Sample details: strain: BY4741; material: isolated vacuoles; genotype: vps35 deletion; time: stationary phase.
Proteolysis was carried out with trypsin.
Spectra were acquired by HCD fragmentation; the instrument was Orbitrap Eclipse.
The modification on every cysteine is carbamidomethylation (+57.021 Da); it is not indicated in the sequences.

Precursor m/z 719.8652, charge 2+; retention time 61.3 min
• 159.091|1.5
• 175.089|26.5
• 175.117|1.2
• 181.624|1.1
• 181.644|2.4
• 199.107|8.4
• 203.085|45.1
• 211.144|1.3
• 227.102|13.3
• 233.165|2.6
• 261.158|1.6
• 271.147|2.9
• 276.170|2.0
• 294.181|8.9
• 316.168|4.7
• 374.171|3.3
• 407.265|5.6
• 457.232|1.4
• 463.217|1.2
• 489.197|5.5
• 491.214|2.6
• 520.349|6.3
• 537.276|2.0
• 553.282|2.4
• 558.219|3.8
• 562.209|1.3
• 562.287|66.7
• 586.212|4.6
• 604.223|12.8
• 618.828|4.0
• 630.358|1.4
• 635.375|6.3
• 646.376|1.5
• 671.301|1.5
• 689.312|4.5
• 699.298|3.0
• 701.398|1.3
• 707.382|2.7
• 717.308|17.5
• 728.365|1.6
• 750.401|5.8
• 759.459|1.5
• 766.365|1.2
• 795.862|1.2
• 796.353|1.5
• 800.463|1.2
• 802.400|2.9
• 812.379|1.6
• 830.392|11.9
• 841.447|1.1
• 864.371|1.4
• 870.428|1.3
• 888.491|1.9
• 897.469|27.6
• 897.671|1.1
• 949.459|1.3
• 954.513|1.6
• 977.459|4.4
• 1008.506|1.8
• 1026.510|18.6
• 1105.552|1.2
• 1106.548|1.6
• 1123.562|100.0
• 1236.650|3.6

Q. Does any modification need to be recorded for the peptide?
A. None.

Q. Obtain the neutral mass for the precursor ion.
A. 1437.716 Da, where the mass equals 2 times (m/z − 1.00728).

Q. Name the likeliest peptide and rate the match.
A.
1. AMIPEFDDIIFK	confident, 99%

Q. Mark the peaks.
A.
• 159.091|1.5 [unassigned]
• 175.089|26.5 [a2]
• 175.117|1.2 [unassigned]
• 181.624|1.1 [unassigned]
• 181.644|2.4 [unassigned]
• 199.107|8.4 [internal PE-CO]
• 203.085|45.1 [b2]
• 211.144|1.3 [internal IP]
• 227.102|13.3 [internal PE]
• 233.165|2.6 [internal IF-CO]
• 261.158|1.6 [internal IF]
• 271.147|2.9 [unassigned]
• 276.170|2.0 [y2-H2O]
• 294.181|8.9 [y2]
• 316.168|4.7 [b3]
• 374.171|3.3 [internal PEF]
• 407.265|5.6 [y3]
• 457.232|1.4 [unassigned]
• 463.217|1.2 [unassigned]
• 489.197|5.5 [internal PEFD]
• 491.214|2.6 [internal FDDI]
• 520.349|6.3 [y4]
• 537.276|2.0 [unassigned]
• 553.282|2.4 [y9-H2O++]
• 558.219|3.8 [unassigned]
• 562.209|1.3 [unassigned]
• 562.287|66.7 [y9++]
• 586.212|4.6 [unassigned]
• 604.223|12.8 [internal PEFDD]
• 618.828|4.0 [y10++]
• 630.358|1.4 [unassigned]
• 635.375|6.3 [y5]
• 646.376|1.5 [unassigned]
• 671.301|1.5 [unassigned]
• 689.312|4.5 [unassigned]
• 699.298|3.0 [unassigned]
• 701.398|1.3 [unassigned]
• 707.382|2.7 [unassigned]
• 717.308|17.5 [internal PEFDDI]
• 728.365|1.6 [unassigned]
• 750.401|5.8 [y6]
• 759.459|1.5 [unassigned]
• 766.365|1.2 [unassigned]
• 795.862|1.2 [unassigned]
• 796.353|1.5 [unassigned]
• 800.463|1.2 [unassigned]
• 802.400|2.9 [unassigned]
• 812.379|1.6 [unassigned]
• 830.392|11.9 [unassigned]
• 841.447|1.1 [unassigned]
• 864.371|1.4 [unassigned]
• 870.428|1.3 [unassigned]
• 888.491|1.9 [unassigned]
• 897.469|27.6 [y7]
• 897.671|1.1 [unassigned]
• 949.459|1.3 [unassigned]
• 954.513|1.6 [unassigned]
• 977.459|4.4 [unassigned]
• 1008.506|1.8 [y8-H2O]
• 1026.510|18.6 [y8]
• 1105.552|1.2 [y9-H2O]
• 1106.548|1.6 [y9-NH3]
• 1123.562|100.0 [y9]
• 1236.650|3.6 [y10]

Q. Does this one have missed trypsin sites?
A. There are none.

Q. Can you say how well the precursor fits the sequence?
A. Since the calculated m/z is 719.8680, the error works out to -3.8 ppm.

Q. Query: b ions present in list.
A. b2 and b3.

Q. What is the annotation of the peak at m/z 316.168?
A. m/z 316.168 = b3; the first 3 residues (AMI), charge 1+.